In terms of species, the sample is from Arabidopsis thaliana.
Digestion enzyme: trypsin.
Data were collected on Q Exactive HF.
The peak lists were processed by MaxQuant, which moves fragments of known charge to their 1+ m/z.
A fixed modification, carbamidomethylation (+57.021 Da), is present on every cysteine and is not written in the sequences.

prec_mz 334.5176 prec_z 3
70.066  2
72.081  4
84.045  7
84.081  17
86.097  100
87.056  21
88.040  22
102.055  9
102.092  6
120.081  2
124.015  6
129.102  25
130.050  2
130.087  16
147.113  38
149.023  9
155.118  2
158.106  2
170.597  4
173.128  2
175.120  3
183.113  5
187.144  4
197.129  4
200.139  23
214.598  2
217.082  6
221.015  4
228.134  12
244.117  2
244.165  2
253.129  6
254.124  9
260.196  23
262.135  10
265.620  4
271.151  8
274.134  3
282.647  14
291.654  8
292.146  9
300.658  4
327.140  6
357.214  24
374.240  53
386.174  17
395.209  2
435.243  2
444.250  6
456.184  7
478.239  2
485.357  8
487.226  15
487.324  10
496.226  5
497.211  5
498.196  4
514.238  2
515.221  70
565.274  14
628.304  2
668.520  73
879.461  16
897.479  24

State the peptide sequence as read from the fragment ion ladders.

The precursor has m/z 334.5176 and charge 3+, which gives a neutral mass of 1000.531 Da.

With water plus a proton (19.018) as the starting point, the y ladder from the C-terminus reads:
y1 147.113: +128.095 = K
y2 260.196: +113.083 = L/I
y3 374.240: +114.044 = N
y4 487.324: +113.084 = L/I
From the last y ion up to MH+: 514.21 = an open gap

The b ions, taken from the N-terminus, build up from a proton (1.007):
b2 271.151: +270.144 = a mass that would fit N + R
b3 386.174: +115.023 = D
b4 515.221: +129.047 = E
b5 628.304: +113.083 = L/I
Final b -> MH+ less water: 355.22 = an open gap

From these steps alone: (270.144 Da)DELNLK. L is written for L/I.

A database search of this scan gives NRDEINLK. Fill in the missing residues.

The gap of 270.144 is NR, calculated 270.144.
Whole peptide: calculated 1000.530 Da, measured 1000.531.

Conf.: almost certain
Fragment ions: 147.11: y1, 260.20: y2, 374.24: y3, 487.32: y4, 244.17: y4++, 444.25: y7++, 271.15: b2, 386.17: b3, 515.22: b4, 628.30: b5, 129.10: y1-H2O, 130.09: y1-NH3, 357.21: y3-NH3, 435.24: y7-H2O++, 254.12: b2-NH3, 497.21: b4-H2O, 498.20: b4-NH3, 87.06: a1, 487.23: a4, 200.14: int IN-CO, 228.13: int IN, 84.05: imm(E-H2O), 84.08: imm(K-NH3), 86.10: imm(L/I), 88.04: imm(D), 102.06: imm(E)